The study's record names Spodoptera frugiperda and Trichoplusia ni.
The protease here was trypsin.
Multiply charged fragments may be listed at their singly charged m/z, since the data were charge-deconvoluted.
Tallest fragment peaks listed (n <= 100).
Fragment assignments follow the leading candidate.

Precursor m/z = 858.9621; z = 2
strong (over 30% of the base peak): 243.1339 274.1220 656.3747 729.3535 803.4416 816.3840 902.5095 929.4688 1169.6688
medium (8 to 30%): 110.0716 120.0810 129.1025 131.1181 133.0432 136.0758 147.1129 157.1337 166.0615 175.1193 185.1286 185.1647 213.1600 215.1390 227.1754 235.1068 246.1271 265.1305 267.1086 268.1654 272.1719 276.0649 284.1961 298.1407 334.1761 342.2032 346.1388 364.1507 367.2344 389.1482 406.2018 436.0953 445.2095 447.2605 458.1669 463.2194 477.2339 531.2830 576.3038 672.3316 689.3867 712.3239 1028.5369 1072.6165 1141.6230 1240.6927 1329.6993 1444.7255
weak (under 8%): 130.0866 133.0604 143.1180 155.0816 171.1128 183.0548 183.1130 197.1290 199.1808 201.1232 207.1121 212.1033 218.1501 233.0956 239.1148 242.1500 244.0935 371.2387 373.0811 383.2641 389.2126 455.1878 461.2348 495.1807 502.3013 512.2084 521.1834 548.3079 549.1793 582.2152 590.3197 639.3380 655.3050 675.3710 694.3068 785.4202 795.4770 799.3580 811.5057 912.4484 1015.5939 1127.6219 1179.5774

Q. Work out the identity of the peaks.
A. 147.1129 y1 +K, 218.1501 y2 +A, 461.2348 y4 +NE, 672.3316 y6 +PN, 729.3535 y7 +G, 816.3840 y8 +S, 929.4688 y9 +L, 1028.5369 y10 +V, 1141.6230 y11 +L, 1240.6927 y12 +V, 243.1339 b2 +IE, 406.2018 b3 +Y, 477.2339 b4 +A, 576.3038 b5 +V, 689.3867 b6 +L, 129.1025 y1-H2O, 130.0866 y1-NH3, 201.1232 y2-NH3, 655.3050 y6-NH3, 712.3239 y7-NH3, 799.3580 y8-NH3, 912.4484 y9-NH3, 215.1390 a2, 548.3079 a5, 284.1961 internal-AVL, 334.1761 internal-YAV, 346.1388 internal-EYA-H2O, 364.1507 internal-EYA, 383.2641 internal-AVLV, 447.2605 internal-YAVL, 455.1878 internal-PNNE, 463.2194 internal-EYAV, 136.0758 immonium Y

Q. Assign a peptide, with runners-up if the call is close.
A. IEYAVLVLSGPNNEAK
Probability correct: 0.99

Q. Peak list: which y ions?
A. y1, y2, y4, y6, y7, y8, y9, y10, y11 and y12.

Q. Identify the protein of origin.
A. Hexosyltransferase (LOC118262662, A0A2H1VJ31, Spodoptera frugiperda), residues 54 to 69.

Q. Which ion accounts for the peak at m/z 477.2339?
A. For m/z 477.2339, the assignment is b4: the first 4 residues (IEYA), charge 1+.

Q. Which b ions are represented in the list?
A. b2, b3, b4, b5 and b6.